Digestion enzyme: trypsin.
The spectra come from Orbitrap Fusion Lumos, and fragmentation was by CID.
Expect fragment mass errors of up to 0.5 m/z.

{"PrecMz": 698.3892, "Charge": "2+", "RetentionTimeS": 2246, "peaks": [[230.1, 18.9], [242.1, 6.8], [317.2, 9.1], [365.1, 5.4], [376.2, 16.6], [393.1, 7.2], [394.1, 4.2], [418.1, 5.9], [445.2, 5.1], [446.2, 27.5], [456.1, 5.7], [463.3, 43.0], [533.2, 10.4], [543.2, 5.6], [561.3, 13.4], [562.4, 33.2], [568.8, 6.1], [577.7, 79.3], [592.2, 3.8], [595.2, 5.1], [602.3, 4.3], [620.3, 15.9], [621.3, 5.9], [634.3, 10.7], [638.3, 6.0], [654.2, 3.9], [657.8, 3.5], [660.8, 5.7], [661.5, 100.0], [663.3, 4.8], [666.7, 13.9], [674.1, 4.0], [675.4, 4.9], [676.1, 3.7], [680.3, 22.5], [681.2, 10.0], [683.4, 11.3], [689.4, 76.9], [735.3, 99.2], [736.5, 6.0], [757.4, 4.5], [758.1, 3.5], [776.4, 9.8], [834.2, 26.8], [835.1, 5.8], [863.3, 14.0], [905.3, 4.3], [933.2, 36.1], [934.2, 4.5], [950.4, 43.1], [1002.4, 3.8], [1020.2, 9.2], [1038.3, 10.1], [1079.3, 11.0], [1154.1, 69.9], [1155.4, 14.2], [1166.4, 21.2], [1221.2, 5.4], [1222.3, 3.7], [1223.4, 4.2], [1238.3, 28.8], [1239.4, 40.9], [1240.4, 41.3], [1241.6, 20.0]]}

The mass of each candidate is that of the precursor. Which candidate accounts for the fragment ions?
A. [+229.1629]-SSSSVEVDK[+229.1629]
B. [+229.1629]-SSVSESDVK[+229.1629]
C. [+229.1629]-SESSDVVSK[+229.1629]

Choice C, [+229.1629]-SESSDVVSK[+229.1629]. Matches (b and y ions) = 5 for A, 4 for B and 16 for C.

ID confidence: 99%
Assignments:
317.2,b_1
376.2,y_1
418.1,a_2
445.2,y_2-H2O
446.2,b_2
463.3,y_2
533.2,b_3
562.4,y_3
602.3,b_4-H2O
620.3,b_4
621.3,b_4 isotope
661.5,y_4
689.4,prec-H2O++
735.3,b_5
736.5,b_5 isotope
776.4,y_5
834.2,b_6
835.1,b_6 isotope
863.3,y_6
905.3,a_7
933.2,b_7
934.2,b_7 isotope
950.4,y_7
1002.4,b_8-H2O
1020.2,b_8
1079.3,y_8